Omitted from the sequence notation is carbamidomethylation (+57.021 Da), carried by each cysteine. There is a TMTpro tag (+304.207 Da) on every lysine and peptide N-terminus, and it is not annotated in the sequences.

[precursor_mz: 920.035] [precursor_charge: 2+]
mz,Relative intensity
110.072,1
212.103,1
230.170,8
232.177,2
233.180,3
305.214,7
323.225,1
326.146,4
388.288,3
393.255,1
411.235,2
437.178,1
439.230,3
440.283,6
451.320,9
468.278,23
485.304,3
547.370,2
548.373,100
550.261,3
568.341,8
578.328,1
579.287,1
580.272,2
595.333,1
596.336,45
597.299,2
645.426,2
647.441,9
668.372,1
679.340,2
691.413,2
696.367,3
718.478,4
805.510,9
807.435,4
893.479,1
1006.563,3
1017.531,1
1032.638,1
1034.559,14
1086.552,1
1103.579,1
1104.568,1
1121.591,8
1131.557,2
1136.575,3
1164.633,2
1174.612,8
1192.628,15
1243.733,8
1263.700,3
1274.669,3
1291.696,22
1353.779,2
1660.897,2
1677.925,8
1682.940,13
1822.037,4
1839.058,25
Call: YQPNNISAVPK [confident]
PTMs: only the fixed ones; Formula: C71[13C]14H137N17[15N]4O23; Theoretical neutral mass: 1838.0547 Da; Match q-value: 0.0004; Protein match: Zona occludens protein 1 (TJP1, A0A9F5IN09); Residues: 1662-1672; Protein's organism: Python bivittatus; Order not shown by the fragments: P3-N4, N5-I6
Marked peaks: 548.373 y2, 596.336 b2, 1839.058 prec, 468.278 b1, 1291.696 b9, 1192.628 b8, 1034.559 b6, 805.510 y5, 647.441 y3, 451.320 y1, 1243.733 y9, 1174.612 b8-H2O, 568.341 a2, 1121.591 b7, 305.214 intact tag, 440.283 a1, 718.478 y4, 326.146 int. PNN, 807.435 b4, 1274.669 b9-NH3, 439.230 int. PNNI, 1006.563 a6, 1263.700 a9, 1353.779 y10-H2O, 1164.633 a8, 597.299 int. PNNISA, 578.328 b2-H2O, 1103.579 b7-H2O, 1032.638 y7, 1104.568 b7-NH3, 212.103 int. PN, 1017.531 b6-NH3

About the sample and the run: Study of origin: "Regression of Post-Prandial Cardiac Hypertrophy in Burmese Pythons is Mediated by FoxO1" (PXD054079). Sample source (organism): Python bivittatus. The study asks how post-prandial cardiac hypertrophy in Burmese pythons regresses during fasting after a meal. Python ventricular tissue from several feeding timepoints (2 pythons per timepoint, 2 preparations per ventricle) was profiled by TMT-based proteomics alongside transcriptomics, and FoxO1 function was tested in cultured cardiomyocytes treated with post-fed python plasma. Recorded for this sample: material: heart ventricle tissue; mixed: pooled feeding timepoints (TMT multiplex). Digestion enzyme: trypsin. Run on Q Exactive HF-X. Peaks come from MaxQuant's processed lists, in which most multiply charged fragments are given as 1+.